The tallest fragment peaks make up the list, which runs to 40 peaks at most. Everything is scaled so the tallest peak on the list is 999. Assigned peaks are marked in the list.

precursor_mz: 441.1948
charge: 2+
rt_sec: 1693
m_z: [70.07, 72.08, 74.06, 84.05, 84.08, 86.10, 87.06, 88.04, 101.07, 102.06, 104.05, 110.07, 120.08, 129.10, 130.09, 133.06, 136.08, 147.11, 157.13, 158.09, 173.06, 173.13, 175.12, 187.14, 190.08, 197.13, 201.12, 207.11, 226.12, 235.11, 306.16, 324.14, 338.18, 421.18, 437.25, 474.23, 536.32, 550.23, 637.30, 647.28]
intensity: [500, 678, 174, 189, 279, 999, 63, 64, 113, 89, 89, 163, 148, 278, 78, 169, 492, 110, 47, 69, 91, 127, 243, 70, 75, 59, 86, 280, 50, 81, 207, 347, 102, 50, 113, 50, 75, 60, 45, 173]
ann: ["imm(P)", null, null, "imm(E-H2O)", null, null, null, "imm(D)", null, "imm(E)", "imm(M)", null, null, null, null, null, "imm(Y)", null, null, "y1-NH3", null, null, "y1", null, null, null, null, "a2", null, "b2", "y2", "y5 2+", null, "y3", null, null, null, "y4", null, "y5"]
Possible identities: {"YAPEDMR": "almost certain"}
Theoretical neutral mass: 880.3749 Da
Bond coverage: 5 of 6
Source protein: Metalloendopeptidase (GL50803_009508, A8BNI1)
Order not shown by the fragments: Y1-A2

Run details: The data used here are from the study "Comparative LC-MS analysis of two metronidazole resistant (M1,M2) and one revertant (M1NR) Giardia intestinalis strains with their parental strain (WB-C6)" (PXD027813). Source organism: Giardia lamblia ATCC 50803. Sample conditions: material: trophozoite cells; medium: TYI-S-33; strain: WB-C6; genotype: parental, metronidazole sensitive. Digestion was done with trypsin. Acquisition: HCD on Q Exactive Plus.